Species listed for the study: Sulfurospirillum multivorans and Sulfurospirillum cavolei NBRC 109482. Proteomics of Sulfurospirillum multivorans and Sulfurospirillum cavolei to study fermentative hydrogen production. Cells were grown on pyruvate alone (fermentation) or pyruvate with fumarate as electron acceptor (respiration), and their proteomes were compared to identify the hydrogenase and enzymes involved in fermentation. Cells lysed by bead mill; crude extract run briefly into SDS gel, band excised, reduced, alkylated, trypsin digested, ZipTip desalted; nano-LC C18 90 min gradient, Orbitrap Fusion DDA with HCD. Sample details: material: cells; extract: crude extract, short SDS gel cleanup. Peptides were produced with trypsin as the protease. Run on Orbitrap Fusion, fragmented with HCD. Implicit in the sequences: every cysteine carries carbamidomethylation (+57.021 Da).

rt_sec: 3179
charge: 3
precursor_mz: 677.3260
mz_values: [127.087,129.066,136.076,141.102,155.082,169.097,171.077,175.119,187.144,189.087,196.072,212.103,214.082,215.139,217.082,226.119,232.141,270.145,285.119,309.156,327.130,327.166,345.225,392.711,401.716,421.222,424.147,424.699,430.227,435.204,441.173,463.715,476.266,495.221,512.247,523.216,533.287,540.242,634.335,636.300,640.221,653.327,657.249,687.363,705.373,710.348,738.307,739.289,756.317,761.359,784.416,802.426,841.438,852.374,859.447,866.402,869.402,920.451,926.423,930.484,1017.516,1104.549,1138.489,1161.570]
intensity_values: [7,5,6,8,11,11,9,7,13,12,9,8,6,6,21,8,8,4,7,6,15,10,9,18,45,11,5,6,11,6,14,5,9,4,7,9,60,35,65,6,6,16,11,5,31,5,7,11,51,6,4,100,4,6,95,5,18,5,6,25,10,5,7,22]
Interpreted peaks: 127.087 -> internal GP-CO; 129.066 -> internal AG; 141.102 -> internal PA-CO; 155.082 -> internal GP; 169.097 -> internal PA; 175.119 -> y1; 189.087 -> a2; 212.103 -> internal PN; 217.082 -> b2; 226.119 -> internal AGP; 232.141 -> y2; 270.145 -> internal PAT; 309.156 -> y6-NH3^2+; 327.130 -> internal DPN; 327.166 -> internal GPAT; 345.225 -> y3; 392.711 -> y8-H2O^2+; 401.716 -> y8^2+; 421.222 -> y9-H2O^2+; 430.227 -> y9^2+; 441.173 -> internal PNDN; 476.266 -> y4; 533.287 -> y5; 540.242 -> internal PNDNV; 634.335 -> y6; 640.221 -> b6-NH3; 653.327 -> internal PNDNVI; 657.249 -> b6; 687.363 -> y15^2+; 705.373 -> y7; 738.307 -> b7-H2O; 739.289 -> b7-NH3; 756.317 -> b7; 784.416 -> y8-H2O; 802.426 -> y8; 841.438 -> y9-H2O; 852.374 -> b8-NH3; 859.447 -> y9; 869.402 -> b8; 926.423 -> b9; 930.484 -> y10; 1017.516 -> y11; 1104.549 -> y12; 1161.570 -> y13
Best candidate: TDPNDNVIGSSAGPATGMLGR
Assignment confidence: 0.99
Runners-up: none found
Elemental formula: C82H136N26O32S | Bonds covered: 16 of 20 | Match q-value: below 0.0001 | Organism: Sulfurospirillum multivorans | Stretches of unproven order: T1-D2, P3-N6